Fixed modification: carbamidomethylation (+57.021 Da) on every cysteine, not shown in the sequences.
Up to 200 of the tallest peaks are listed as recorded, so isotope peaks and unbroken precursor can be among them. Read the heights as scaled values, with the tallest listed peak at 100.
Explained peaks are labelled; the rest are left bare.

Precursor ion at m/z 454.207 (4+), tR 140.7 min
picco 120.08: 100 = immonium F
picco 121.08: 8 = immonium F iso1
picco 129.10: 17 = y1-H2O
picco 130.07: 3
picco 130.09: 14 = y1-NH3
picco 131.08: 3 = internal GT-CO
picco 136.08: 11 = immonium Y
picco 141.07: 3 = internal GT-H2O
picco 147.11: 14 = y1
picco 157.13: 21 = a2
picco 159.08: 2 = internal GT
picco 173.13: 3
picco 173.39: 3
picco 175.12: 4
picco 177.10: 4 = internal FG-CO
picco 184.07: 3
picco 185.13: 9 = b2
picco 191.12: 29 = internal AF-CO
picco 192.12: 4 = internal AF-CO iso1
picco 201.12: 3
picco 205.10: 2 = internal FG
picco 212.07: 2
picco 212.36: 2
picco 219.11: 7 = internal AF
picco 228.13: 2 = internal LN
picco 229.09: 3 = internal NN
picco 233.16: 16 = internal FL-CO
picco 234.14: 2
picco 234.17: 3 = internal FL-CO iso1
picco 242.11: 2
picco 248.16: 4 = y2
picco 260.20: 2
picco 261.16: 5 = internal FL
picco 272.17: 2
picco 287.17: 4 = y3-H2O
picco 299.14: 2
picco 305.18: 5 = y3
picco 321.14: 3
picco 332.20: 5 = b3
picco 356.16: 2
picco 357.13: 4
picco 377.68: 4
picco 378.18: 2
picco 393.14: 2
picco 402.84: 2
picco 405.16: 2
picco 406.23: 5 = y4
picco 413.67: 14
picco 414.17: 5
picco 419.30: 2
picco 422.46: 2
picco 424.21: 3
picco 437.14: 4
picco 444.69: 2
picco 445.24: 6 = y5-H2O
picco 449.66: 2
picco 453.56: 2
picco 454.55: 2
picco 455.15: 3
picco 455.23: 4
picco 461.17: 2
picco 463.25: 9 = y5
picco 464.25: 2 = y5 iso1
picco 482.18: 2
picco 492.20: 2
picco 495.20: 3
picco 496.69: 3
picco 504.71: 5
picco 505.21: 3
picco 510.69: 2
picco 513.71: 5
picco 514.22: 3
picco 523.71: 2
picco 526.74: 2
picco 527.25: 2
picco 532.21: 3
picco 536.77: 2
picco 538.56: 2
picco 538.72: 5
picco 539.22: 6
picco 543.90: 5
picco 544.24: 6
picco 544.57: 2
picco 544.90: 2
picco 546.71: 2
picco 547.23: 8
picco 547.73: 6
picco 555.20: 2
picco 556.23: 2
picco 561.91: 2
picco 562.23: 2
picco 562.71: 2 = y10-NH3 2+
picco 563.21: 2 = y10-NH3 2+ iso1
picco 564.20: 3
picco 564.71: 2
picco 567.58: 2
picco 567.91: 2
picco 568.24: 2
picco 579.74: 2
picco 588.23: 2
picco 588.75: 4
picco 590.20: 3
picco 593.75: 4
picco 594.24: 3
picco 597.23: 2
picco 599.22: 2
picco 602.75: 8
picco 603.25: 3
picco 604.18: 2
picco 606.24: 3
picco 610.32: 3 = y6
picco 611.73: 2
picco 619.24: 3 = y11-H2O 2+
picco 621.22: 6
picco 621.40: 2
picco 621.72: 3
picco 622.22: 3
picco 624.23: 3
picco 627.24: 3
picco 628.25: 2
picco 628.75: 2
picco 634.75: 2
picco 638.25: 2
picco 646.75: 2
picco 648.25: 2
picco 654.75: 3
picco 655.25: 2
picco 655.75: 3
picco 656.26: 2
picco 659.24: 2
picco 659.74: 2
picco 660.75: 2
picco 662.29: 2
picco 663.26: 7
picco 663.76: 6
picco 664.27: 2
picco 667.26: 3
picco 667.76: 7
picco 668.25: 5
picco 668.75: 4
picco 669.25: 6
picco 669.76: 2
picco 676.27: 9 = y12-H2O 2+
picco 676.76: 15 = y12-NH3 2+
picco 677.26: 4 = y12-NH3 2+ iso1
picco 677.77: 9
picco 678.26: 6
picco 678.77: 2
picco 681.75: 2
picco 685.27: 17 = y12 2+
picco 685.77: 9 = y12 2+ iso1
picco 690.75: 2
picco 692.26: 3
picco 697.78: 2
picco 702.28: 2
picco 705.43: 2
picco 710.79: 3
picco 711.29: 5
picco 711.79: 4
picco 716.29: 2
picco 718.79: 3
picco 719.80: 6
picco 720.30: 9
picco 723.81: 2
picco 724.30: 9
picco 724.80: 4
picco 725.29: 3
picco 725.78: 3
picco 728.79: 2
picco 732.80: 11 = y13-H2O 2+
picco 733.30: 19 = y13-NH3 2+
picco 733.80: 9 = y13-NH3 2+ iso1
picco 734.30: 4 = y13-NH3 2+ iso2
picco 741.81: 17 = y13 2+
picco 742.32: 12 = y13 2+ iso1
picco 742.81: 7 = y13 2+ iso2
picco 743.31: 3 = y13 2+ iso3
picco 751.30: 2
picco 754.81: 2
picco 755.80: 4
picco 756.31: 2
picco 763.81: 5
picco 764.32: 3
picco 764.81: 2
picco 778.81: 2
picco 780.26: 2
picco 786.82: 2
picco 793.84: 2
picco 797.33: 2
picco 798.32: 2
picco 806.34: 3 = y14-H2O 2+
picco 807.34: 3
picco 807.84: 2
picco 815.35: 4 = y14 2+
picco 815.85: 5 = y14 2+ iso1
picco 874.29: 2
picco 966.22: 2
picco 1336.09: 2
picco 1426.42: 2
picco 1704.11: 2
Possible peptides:
  LAFLNNDYSQFGTGTK with a calcium ion in place of two protons (+37.947 Da); the site is not settled (confidence 0.90)
Observed mass: 1812.799 Da

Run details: Label-free metaproteomics of stool microbes from healthy volunteers and ulcerative colitis patients, run in parallel with 16S rRNA sequencing, to find proteins differing between the groups. A subset of samples was also enriched with a biotinylated fluorophosphonate probe to profile active serine hydrolases. Sample details: organism: human gut microbiota; material: fecal microbes (stool). Peptides were generated by digestion with trypsin. Recorded with HCD fragmentation (instrument: Orbitrap Fusion).